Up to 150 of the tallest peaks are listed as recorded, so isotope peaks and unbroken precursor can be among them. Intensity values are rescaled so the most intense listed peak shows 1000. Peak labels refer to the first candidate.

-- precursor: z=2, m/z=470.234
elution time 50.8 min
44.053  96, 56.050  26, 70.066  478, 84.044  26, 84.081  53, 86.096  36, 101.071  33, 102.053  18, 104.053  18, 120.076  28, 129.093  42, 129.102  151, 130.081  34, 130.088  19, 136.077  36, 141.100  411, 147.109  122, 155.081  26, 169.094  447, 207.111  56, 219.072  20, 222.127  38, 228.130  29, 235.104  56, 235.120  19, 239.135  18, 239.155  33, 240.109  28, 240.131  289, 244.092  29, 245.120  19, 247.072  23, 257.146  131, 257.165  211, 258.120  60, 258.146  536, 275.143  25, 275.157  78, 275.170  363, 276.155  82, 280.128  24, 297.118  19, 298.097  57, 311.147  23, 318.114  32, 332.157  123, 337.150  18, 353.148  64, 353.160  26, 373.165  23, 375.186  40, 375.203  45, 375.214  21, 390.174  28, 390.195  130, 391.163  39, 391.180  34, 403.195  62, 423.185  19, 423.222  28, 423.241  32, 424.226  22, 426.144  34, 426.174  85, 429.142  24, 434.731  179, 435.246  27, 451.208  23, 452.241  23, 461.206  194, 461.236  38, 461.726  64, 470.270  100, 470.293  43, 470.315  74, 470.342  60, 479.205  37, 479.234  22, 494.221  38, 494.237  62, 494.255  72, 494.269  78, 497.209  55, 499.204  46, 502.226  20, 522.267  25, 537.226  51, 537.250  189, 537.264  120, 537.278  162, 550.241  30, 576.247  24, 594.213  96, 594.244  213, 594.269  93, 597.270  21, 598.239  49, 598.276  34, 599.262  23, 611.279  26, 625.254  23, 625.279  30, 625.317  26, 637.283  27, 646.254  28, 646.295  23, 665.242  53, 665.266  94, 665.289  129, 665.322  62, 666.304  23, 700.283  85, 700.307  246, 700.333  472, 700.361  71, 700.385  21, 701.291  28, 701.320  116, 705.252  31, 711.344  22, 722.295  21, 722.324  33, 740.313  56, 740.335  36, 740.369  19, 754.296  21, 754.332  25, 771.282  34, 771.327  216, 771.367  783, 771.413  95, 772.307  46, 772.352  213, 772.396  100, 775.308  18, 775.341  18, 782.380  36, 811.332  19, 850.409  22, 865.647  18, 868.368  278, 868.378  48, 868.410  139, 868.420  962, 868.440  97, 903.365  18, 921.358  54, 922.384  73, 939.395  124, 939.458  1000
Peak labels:
147.109  y1
275.170  y2
390.195  y3
537.264  y4
700.333  y5
771.367  y6
868.420  y7
169.094  b2
240.131  b3
403.195  b4
665.289  b6
129.102  y1-H2O
130.081  y1-NH3
258.146  y2-NH3
373.165  y3-NH3
754.332  y6-NH3
850.409  y7-H2O
222.127  b3-H2O
775.341  b7-H2O
141.100  a2
375.203  a4
461.236  prec-H2O^2
461.726  prec-NH3^2
939.458  prec
207.111  int. AY-CO
235.104  int. AY
244.092  int. DQ
332.157  int. PAY
391.163  int. FDQ
594.244  int. PAYFD
70.066  P immonium
84.044  Q-NH3 immonium
84.081  K-NH3 immonium
101.071  Q immonium
136.077  Y immonium
Possible identities:
1) APAYFDQK (prob. 0.99)
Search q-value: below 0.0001 | Protein: Glutamate--tRNA ligase (gltX, A5VKT4) | Location: 317-324

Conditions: Sample details: organism: Lactobacillus reuteri; strain: ATCC 23272; material: cell pellet; time: 60 h growth; medium: MRS broth, anaerobic. For digestion, trypsin was used. Instrument: TripleTOF 5600.